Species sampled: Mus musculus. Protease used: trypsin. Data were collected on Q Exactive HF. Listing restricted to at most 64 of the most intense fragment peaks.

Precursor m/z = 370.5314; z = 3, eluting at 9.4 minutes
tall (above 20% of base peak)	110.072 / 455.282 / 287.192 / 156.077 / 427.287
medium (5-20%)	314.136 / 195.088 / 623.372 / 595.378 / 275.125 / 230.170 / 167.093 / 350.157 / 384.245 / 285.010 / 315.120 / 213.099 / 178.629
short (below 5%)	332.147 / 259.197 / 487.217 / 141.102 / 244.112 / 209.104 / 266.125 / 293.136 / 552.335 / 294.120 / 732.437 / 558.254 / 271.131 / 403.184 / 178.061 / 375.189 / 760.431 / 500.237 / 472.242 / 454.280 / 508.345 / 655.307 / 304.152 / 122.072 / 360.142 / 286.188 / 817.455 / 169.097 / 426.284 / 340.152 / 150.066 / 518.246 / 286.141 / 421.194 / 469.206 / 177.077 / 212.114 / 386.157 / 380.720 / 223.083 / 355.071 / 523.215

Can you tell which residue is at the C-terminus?
H, that is, histidine.

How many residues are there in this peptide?
Length: 9 residues.

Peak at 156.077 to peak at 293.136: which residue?
The gap amounts to 137.059; the matching residue is histidine (H) at residue mass 137.059.

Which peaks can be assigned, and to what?
imm(H) 110.072; b3 455.282; b1 287.192; y1 156.077; a3 427.287; int(HG) 195.088; b5 623.372; a5 595.378; y2-H2O 275.125; tag ion 230.170; int(HG-CO) 167.093; y3 350.157; b2 384.245; y3-H2O 332.147; a1 259.197; y4 487.217; int(PA-CO) 141.102; y4++ 244.112; int(AH) 209.104; int(AHG) 266.125; y2 293.136; b4 552.335; a6 732.437; y5 558.254; int(AHGH) 403.184; b6 760.431; int(PAHGH) 500.237; y6 655.307; b7 817.455; int(PA) 169.097; y4-H2O 469.206; b6++ 380.720

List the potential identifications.
[+229.1629]-GPAPAHGHH
Posterior probability: 0.99

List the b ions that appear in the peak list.
b1, b2, b3, b4, b5, b6 and b7.

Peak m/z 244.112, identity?
The ion at m/z 244.112 is y4++, corresponding to the last 4 residues (HGHH), charge 2+.

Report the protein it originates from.
ATP synthase F(0) complex subunit j, mitochondrial (Atp5mj, P56379), residues 50 to 58.

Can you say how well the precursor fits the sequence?
The error is -0.5 ppm, given a calculated m/z of 370.5316.